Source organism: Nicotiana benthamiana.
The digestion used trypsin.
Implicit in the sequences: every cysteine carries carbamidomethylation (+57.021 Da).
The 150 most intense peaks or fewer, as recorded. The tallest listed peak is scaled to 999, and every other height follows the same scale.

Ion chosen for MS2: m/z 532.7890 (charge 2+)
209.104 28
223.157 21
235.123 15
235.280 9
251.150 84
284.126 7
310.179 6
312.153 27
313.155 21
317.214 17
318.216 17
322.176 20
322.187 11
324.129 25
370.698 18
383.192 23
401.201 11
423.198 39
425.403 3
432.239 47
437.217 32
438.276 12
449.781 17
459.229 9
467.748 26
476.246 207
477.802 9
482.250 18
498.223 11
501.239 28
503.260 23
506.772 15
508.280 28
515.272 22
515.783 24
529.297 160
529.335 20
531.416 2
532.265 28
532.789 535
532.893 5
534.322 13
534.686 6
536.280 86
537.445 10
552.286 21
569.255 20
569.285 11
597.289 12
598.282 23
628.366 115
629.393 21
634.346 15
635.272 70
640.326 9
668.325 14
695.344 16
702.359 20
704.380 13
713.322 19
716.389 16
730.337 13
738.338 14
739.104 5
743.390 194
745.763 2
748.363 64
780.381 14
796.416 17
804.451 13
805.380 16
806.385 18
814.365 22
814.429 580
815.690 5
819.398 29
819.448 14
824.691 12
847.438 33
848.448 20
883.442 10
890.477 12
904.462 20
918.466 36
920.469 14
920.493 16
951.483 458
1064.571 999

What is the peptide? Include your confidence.
LHADVPDVAK
Confidence: very strong, 99%

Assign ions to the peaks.
y_3 317.21, y_4 432.24, y_5 529.30, y_6 628.37, y_7 743.39, y_8 814.43, y_9 951.48, y_9^2 476.25, b_2 251.15, b_3 322.19, b_4 437.22, b_5 536.28, b_7 748.36, b_8 847.44, b_9 918.47, y_8-H2O 796.42, a_2 223.16, a_9 890.48, parent^2 532.79, parent 1064.57, internal HA 209.10, internal DVP 312.15, internal HAD 324.13, internal ADVP 383.19, internal HADV 423.20, b_8 13C 848.45